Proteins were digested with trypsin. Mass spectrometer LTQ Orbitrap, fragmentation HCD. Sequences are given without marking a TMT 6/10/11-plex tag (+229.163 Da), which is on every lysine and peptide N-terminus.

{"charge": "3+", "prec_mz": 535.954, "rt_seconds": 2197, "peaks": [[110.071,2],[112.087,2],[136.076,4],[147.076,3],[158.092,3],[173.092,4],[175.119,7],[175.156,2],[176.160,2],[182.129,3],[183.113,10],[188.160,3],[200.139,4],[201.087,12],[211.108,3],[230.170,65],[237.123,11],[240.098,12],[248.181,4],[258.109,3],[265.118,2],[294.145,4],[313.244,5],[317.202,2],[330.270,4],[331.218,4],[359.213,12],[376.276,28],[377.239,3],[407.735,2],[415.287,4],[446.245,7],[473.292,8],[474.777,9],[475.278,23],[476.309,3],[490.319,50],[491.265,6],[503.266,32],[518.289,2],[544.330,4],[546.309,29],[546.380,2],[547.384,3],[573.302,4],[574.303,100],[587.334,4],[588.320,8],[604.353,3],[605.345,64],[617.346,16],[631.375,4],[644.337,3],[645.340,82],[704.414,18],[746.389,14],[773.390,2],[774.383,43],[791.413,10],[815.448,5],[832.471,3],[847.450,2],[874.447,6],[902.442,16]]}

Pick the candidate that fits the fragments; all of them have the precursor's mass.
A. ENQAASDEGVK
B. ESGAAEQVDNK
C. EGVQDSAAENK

The peptide is ESGAAEQVDNK (B). Matched b and y ion counts: 3 for A, 12 for B and 3 for C.

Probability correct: 0.99
Fragment assignments:
- 173.092: int(AE-CO)
- 201.087: int(AE)
- 230.170: whole tag
- 240.098: int(EQ-H2O)
- 258.109: int(EQ)
- 331.218: a1
- 359.213: b1
- 376.276: y1
- 407.735: y5-H2O++
- 446.245: b2
- 473.292: y2-NH3
- 490.319: y2
- 503.266: b3
- 546.309: a4
- 574.303: b4
- 587.334: y3-H2O
- 588.320: y3-NH3
- 605.345: y3
- 617.346: a5
- 645.340: b5
- 704.414: y4
- 746.389: a6
- 774.383: b6
- 815.448: y5-NH3
- 832.471: y5
- 874.447: a7
- 902.442: b7